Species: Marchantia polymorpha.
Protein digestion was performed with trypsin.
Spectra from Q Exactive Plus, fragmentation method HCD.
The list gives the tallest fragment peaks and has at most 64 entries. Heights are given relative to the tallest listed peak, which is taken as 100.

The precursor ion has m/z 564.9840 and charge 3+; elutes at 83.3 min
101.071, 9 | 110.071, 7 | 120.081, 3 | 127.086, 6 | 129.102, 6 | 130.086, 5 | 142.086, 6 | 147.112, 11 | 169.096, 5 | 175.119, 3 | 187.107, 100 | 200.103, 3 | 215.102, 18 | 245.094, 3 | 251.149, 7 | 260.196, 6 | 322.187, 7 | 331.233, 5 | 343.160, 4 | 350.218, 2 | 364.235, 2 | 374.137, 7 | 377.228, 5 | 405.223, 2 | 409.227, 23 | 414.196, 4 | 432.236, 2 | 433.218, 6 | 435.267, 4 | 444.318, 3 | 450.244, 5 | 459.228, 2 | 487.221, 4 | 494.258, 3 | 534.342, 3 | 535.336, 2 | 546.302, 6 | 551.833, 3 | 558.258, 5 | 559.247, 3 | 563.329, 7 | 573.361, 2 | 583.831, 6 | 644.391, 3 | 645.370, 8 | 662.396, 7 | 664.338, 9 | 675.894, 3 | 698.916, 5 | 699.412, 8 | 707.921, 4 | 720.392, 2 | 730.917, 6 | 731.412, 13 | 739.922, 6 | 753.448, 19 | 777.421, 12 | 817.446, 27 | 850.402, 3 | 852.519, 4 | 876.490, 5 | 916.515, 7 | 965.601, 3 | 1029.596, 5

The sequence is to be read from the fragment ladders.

With m/z 564.9840 and charge 3+, the precursor has a neutral mass of 1691.930 Da.

Take water plus a proton (19.018) as the start and read the y series from the C-terminus:
y1 147.112: +128.094 = K
y2 260.196: +113.084 = L/I
y3 331.233: +71.037 = A
y4 444.318: +113.085 = L/I
y5 573.361: +129.043 = E
y6 720.392: +147.031 = M(+15.99)
y7 817.446: +97.054 = P
y8 916.515: +99.069 = V
y9 1029.596: +113.081 = L/I
From the last y ion up to MH+: 663.34 = residues left unassigned

b ions read from the N-terminal end; the starting point is a proton (1.007):
b2 215.102: +214.095 = a mass that would fit D + V
b3 343.160: +128.058 = Q
b4 414.196: +71.036 = A
b6 664.338: +250.142 = a mass that would fit H + L/I
b7 777.421: +113.083 = L/I
b8 876.490: +99.069 = V

From these steps alone: [214.095]QA[250.142]LVPM(ox)ELALK. L stands for leucine or isoleucine, which have the same mass.

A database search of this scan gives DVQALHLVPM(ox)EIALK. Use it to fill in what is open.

214.095 Da is DV, whose residues add up to 214.095.
250.142 Da is LH, whose residues add up to 250.143.
Calculated mass 1691.928 Da; observed 1691.930 Da.

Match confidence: firm
Peaks accounted for: {"y1": 147.112, "y2": 260.196, "y3": 331.233, "y4": 444.318, "y5": 573.361, "y6": 720.392, "y7": 817.446, "y7^2+": 409.227, "y8": 916.515, "y9": 1029.596, "y10^2+": 583.831, "y12^2+": 675.894, "y13^2+": 739.922, "b2": 215.102, "b3": 343.160, "b4": 414.196, "b6": 664.338, "b7": 777.421, "b8": 876.490, "y1-18": 129.102, "y1-17": 130.086, "y7-64": 753.448, "y7-64^2+": 377.228, "y8-64": 852.519, "y8-17^2+": 450.244, "y9-64": 965.601, "y10-64^2+": 551.833, "y13-64^2+": 707.921, "y13-18^2+": 730.917, "y13-17^2+": 731.412, "a2": 187.107, "int QA": 200.103, "int PM(ox)": 245.094, "int LH": 251.149, "int ALH": 322.187, "int HLV": 350.218, "int LHL": 364.235, "int PM(ox)E": 374.137, "int ALHL": 435.267, "int PM(ox)EI": 487.221, "int PM(ox)EIA": 558.258, "immonium Q": 101.071, "immonium H": 110.071}